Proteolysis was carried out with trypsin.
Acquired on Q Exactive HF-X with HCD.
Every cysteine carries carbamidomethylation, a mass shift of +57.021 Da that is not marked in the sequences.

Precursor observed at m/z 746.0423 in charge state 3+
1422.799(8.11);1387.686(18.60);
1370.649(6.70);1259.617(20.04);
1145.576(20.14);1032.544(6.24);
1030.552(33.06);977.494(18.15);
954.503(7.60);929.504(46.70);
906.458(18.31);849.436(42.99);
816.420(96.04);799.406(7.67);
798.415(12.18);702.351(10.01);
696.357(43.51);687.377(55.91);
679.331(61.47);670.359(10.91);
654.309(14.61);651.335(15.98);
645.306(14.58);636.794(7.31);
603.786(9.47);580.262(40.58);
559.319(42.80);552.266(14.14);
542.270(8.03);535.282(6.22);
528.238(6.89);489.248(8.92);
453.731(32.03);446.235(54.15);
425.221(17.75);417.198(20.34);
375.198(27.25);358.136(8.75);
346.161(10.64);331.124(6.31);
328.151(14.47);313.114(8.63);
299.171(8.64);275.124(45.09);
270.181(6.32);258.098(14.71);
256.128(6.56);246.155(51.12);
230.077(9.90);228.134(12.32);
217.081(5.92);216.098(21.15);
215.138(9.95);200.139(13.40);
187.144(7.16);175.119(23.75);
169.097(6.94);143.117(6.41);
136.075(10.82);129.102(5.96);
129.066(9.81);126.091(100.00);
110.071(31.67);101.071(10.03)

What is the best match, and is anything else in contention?
HHAAYVK(+42.01)GANDTLEQLAEAR 0.99

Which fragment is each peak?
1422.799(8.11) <?>;1387.686(18.60) <y13>;
1370.649(6.70) <y13-NH3>;1259.617(20.04) <y11>;
1145.576(20.14) <y10>;1032.544(6.24) <?>;
1030.552(33.06) <y9>;977.494(18.15) <b9>;
954.503(7.60) <?>;929.504(46.70) <y8>;
906.458(18.31) <b8>;849.436(42.99) <b7>;
816.420(96.04) <y7>;799.406(7.67) <?>;
798.415(12.18) <y7-H2O>;702.351(10.01) <?>;
696.357(43.51) <?>;687.377(55.91) <y6>;
679.331(61.47) <b6>;670.359(10.91) <?>;
654.309(14.61) <b12^2>;651.335(15.98) <a6>;
645.306(14.58) <b12-H2O^2>;636.794(7.31) <?>;
603.786(9.47) <b11^2>;580.262(40.58) <b5>;
559.319(42.80) <y5>;552.266(14.14) <a5>;
542.270(8.03) <?>;535.282(6.22) <?>;
528.238(6.89) <?>;489.248(8.92) <b9^2>;
453.731(32.03) <b8^2>;446.235(54.15) <y4>;
425.221(17.75) <b7^2>;417.198(20.34) <b4>;
375.198(27.25) <y3>;358.136(8.75) <internal GAND>;
346.161(10.64) <b3>;331.124(6.31) <internal NDT>;
328.151(14.47) <b3-H2O>;313.114(8.63) <internal NDT-H2O>;
299.171(8.64) <internal K(+42.01)GA>;275.124(45.09) <b2>;
270.181(6.32) <internal VK(+42.01)>;258.098(14.71) <?>;
256.128(6.56) <?>;246.155(51.12) <y2>;
230.077(9.90) <internal ND>;228.134(12.32) <internal K(+42.01)G>;
217.081(5.92) <internal DT>;216.098(21.15) <?>;
215.138(9.95) <internal TL>;200.139(13.40) <internal K(+42.01)G-CO>;
187.144(7.16) <internal TL-CO>;175.119(23.75) <y1>;
169.097(6.94) <?>;143.117(6.41) <K(ac) immonium>;
136.075(10.82) <Y immonium>;129.102(5.96) <?>;
129.066(9.81) <internal GA>;126.091(100.00) <K(ac)-NH3 immonium>;
110.071(31.67) <H immonium>;101.071(10.03) <Q immonium>

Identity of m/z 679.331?
It is b6 at m/z 679.331: the first 6 residues (HHAAYV), charge 1+.

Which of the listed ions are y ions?
y1, y2, y3, y4, y5, y6, y7, y8, y9, y10, y11 and y13.

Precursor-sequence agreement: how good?
Since the calculated m/z is 746.0417, the error works out to +0.8 ppm.